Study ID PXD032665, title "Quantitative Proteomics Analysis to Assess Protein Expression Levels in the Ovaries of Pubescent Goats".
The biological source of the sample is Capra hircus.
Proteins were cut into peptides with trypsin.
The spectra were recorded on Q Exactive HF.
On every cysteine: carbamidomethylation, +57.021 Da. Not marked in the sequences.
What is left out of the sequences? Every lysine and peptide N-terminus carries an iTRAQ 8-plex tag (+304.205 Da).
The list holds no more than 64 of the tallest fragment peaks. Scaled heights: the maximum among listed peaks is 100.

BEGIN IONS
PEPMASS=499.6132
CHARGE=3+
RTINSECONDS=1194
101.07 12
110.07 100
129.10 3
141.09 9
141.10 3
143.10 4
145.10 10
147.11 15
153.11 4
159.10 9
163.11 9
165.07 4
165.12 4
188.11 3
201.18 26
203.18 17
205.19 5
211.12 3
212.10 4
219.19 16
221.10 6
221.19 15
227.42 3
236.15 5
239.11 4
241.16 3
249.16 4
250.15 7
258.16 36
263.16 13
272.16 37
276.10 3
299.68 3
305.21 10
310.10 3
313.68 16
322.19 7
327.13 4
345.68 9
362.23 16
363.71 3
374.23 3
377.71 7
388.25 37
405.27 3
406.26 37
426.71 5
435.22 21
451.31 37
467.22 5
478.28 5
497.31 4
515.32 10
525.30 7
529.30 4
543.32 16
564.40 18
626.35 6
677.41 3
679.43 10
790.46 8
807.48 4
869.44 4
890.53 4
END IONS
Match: THM[Oxidation]QDLK
ID confidence: 99%
Other contenders: nothing close
Mods: oxidation on M3
Intensity explained: 48%
Bond coverage: 6 of 6
Peaks accounted for:
ion	m/z
Q immonium	101.07
H immonium	110.07
b2-H2O(2+)	263.16
b2(2+)	272.16
cleaved tag	305.21
b3(2+)	345.68
b1	406.26
y1	451.31
b5(2+)	467.22
parent-CH4SO(3+)	478.28
a2	515.32
b2-H2O	525.30
b2	543.32
y2	564.40
b3-CH4SO	626.35
y3	679.43
y4-NH3	790.46
y4	807.48
b5-CH4SO	869.44
y5-CH4SO	890.53